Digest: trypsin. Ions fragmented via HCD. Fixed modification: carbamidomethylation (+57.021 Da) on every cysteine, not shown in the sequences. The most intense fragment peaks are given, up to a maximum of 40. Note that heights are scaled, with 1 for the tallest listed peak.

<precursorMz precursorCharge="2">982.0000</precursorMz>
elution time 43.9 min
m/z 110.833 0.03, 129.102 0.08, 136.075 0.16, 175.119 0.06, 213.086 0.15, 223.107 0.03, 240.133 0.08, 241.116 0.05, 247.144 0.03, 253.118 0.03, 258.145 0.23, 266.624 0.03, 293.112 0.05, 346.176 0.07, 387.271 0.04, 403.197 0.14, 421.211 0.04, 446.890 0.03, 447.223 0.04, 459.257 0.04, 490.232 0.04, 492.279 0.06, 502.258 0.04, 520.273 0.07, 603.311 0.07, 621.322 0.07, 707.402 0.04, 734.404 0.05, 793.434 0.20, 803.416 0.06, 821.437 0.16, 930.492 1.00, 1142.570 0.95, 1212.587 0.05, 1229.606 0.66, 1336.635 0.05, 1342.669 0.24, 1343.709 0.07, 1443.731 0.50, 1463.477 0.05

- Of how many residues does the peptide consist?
  Residues: 16.

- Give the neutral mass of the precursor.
  Taking the proton mass 1.00728 off the m/z and then multiplying by 2 gives 1961.985 Da.

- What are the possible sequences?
  - KEYVTLSPDHGYWVLR [near certain, 99%]

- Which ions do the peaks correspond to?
  930.492 y7, 1142.570 y9, 1229.606 y10, 1443.731 y12, 258.145 b2, 793.434 y6, 136.075 imm(Y), 821.437 b7, 213.086 int(PD), 403.197 b3-H2O, 240.133 b2-H2O, 603.311 b5-H2O, 520.273 b4, 621.322 b5, 492.279 a4, 175.119 y1, 1212.587 y10-NH3, 293.112 int(EY), 734.404 b6, 241.116 b2-NH3, 387.271 y3, 421.211 b3, 502.258 b4-H2O

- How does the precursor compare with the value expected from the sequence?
  Calculated m/z: 982.0072; error: -7.4 ppm.

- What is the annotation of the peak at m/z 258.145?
  You are looking at b2 at m/z 258.145, which corresponds to the first 2 residues (KE), charge 1+.

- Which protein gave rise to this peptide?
  Butyrophilin-like protein 8 (BTNL8, Q6UX41), residues 366 to 381.

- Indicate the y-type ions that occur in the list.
  y1, y3, y6, y7, y9, y10 and y12.